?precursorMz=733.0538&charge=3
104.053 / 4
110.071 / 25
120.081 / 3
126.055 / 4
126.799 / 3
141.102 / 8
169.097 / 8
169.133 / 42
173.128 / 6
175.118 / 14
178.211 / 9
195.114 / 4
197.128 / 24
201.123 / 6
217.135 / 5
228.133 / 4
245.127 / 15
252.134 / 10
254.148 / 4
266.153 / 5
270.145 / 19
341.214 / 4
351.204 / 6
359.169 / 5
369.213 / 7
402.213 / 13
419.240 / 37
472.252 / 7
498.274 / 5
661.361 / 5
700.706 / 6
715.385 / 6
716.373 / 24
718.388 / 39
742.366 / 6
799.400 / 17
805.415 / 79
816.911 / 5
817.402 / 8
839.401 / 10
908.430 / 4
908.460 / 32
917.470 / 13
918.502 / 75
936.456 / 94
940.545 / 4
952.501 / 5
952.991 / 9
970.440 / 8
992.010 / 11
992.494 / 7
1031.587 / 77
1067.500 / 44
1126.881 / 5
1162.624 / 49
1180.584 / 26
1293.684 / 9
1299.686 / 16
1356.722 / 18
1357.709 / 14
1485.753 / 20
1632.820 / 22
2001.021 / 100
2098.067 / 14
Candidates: {"VPPATVFEGHMLLSGLEPFR": 0.99}
Modified residues: none
Precursor mass error: -0.3 ppm
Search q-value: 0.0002
Observed mass: 2196.140 Da
Fragment annotation:
104.053 / 4 = M immonium
110.071 / 25 = H immonium
120.081 / 3 = F immonium
126.055 / 4 = unassigned
126.799 / 3 = unassigned
141.102 / 8 = int(PA-CO)
169.097 / 8 = int(PA)
169.133 / 42 = a(2)
173.128 / 6 = int(TV-CO)
175.118 / 14 = y(1)
178.211 / 9 = unassigned
195.114 / 4 = int(PP)
197.128 / 24 = b(2)
201.123 / 6 = int(TV)
217.135 / 5 = int(PF-CO)
228.133 / 4 = unassigned
245.127 / 15 = int(PF)
252.134 / 10 = int(PAT-H2O)
254.148 / 4 = unassigned
266.153 / 5 = unassigned
270.145 / 19 = int(PAT)
341.214 / 4 = unassigned
351.204 / 6 = unassigned
359.169 / 5 = unassigned
369.213 / 7 = int(PATV)
402.213 / 13 = y(3)-NH3
419.240 / 37 = y(3)
472.252 / 7 = unassigned
498.274 / 5 = unassigned
661.361 / 5 = y(5)
700.706 / 6 = unassigned
715.385 / 6 = unassigned
716.373 / 24 = unassigned
718.388 / 39 = y(6)
742.366 / 6 = unassigned
799.400 / 17 = unassigned
805.415 / 79 = y(7)
816.911 / 5 = y(14)^2
817.402 / 8 = unassigned
839.401 / 10 = unassigned
908.430 / 4 = unassigned
908.460 / 32 = y(16)-NH3^2
917.470 / 13 = unassigned
918.502 / 75 = y(8)
936.456 / 94 = unassigned
940.545 / 4 = unassigned
952.501 / 5 = y(17)^2
952.991 / 9 = unassigned
970.440 / 8 = unassigned
992.010 / 11 = y(18)-H2O^2
992.494 / 7 = y(18)-NH3^2
1031.587 / 77 = y(9)
1067.500 / 44 = unassigned
1126.881 / 5 = unassigned
1162.624 / 49 = y(10)
1180.584 / 26 = unassigned
1293.684 / 9 = unassigned
1299.686 / 16 = y(11)
1356.722 / 18 = y(12)
1357.709 / 14 = unassigned
1485.753 / 20 = y(13)
1632.820 / 22 = y(14)
2001.021 / 100 = y(18)
2098.067 / 14 = y(19)

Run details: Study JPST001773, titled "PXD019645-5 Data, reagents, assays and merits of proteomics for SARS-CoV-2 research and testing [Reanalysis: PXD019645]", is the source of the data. Proteins were proteolysed with trypsin. Analysis was carried out on Orbitrap Fusion Lumos.